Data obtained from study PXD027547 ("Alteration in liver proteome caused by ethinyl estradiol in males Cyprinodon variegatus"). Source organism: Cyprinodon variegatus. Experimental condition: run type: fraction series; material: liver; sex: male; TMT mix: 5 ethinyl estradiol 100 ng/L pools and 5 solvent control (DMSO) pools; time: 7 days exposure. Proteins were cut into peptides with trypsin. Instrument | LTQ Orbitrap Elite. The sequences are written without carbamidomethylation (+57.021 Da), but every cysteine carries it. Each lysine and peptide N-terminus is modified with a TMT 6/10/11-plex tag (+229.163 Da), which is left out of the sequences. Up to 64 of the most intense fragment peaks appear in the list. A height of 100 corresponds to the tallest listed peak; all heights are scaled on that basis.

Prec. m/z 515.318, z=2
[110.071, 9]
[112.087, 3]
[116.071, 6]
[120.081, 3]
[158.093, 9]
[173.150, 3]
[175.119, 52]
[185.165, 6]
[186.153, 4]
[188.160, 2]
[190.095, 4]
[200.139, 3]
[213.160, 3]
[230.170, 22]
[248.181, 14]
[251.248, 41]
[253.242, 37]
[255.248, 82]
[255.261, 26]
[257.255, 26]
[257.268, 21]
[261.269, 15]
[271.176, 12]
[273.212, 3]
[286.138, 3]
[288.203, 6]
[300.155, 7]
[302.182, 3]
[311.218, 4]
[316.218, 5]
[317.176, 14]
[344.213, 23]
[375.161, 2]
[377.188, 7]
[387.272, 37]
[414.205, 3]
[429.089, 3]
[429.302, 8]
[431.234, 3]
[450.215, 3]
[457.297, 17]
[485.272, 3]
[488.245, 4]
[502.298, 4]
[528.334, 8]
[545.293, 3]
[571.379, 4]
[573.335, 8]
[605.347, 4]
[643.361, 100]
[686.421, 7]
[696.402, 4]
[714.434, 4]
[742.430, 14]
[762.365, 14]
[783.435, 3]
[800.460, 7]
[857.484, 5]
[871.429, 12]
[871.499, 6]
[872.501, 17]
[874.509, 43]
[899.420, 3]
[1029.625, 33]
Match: NIADVIR
Confidence in the match: high
Chemical formula: C42[13C]4H81N12[15N]O13; Monoisotopic mass: 1028.6181 Da; Protein: T-complex protein 1 subunit gamma (A0A3Q2DJW8); Residues: 31-37; Order taken from the database: none
Labelled peaks:
175.119 y1 +R
288.203 y2 +I
387.272 y3 +V
502.298 y4 +D
573.335 y5 +A
686.421 y6 +I
344.213 b1 +N
457.297 b2 +I
528.334 b3 +A
643.361 b4 +D
742.430 b5 +V
158.093 y1-NH3
271.176 y2-NH3
485.272 y4-NH3
316.218 a1
429.302 a2
714.434 a5
1029.625 precursor
286.138 internal ADV
300.155 internal IAD
112.087 imm. R-NH3
230.170 cleaved tag